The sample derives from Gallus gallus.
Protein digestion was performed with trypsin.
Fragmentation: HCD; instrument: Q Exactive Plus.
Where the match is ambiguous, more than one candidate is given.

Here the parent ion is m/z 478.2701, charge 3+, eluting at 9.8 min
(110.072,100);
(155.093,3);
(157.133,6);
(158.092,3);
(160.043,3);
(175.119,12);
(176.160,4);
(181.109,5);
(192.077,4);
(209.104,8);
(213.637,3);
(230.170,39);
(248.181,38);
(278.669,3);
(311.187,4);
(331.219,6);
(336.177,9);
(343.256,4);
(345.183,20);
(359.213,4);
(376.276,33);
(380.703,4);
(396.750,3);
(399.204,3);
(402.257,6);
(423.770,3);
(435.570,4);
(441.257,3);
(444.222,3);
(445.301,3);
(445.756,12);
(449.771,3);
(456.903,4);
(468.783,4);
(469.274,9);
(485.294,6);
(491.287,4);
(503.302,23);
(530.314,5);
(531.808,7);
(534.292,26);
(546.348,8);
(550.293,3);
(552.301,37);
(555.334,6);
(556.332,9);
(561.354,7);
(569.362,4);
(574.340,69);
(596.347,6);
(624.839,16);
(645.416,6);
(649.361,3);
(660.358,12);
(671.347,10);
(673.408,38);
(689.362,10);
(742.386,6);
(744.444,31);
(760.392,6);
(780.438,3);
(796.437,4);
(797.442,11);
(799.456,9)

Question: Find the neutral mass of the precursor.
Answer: Computed: 1431.788 Da. Method: (m/z − 1.00728) × 3.

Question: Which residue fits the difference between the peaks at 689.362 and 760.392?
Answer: That is a gap of 71.030, so it matches alanine (A) (residue mass 71.037).

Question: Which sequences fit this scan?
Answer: (+229.16)-TATAVAH(+15.99)C(+57.02)K(+229.16) [probable, 90%]

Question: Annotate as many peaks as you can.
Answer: 110.072 is H immonium; 230.170 is whole tag; 331.219 is b1; 345.183 is y3²⁺; 376.276 is y1; 380.703 is y4²⁺; 402.257 is b2; 485.294 is b3-H2O; 503.302 is b3; 546.348 is a4; 556.332 is b4-H2O; 574.340 is b4; 645.416 is a5; 671.347 is y3-H2O; 673.408 is b5; 689.362 is y3; 742.386 is y4-H2O; 744.444 is b6; 760.392 is y4

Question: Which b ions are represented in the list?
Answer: b1, b2, b3, b4, b5 and b6.

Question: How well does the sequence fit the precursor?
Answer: m/z (calc) = 478.2709; error = -1.7 ppm.